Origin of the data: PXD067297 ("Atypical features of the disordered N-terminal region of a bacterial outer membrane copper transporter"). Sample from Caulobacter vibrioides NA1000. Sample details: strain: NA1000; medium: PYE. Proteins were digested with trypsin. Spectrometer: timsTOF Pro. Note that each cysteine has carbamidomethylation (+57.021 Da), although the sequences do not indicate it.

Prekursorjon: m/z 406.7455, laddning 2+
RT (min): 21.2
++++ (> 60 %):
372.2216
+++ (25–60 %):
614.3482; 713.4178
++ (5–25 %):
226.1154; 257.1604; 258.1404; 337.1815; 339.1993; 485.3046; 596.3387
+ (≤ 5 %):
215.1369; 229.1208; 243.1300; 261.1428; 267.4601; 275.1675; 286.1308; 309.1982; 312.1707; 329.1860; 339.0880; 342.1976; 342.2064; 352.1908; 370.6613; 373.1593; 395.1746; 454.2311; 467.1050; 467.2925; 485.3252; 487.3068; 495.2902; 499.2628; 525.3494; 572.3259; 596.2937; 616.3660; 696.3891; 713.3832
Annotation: y(2) 275.1675, y(3) 372.2216, y(4) 485.3046, y(5) 614.3482, y(6) 713.4178, y(2)-H2O 257.1604, y(2)-NH3 258.1404, y(4)-H2O 467.2925, y(5)-H2O 596.3387, y(6)-NH3 696.3891, internal EL-CO 215.1369, internal PQ 226.1154, internal EL 243.1300, internal LPQ 339.1993, internal VEL 342.1976
Likeliest peptide: VVELPQK
Estimated confidence: very high, 99%
Monoisotopic mass: 811.4804 Da; Share of listed intensity explained: 80%; Bond coverage: 5 of 6; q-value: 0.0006; Observed mass: 811.476 Da; Order not shown by the fragments: Q6-K7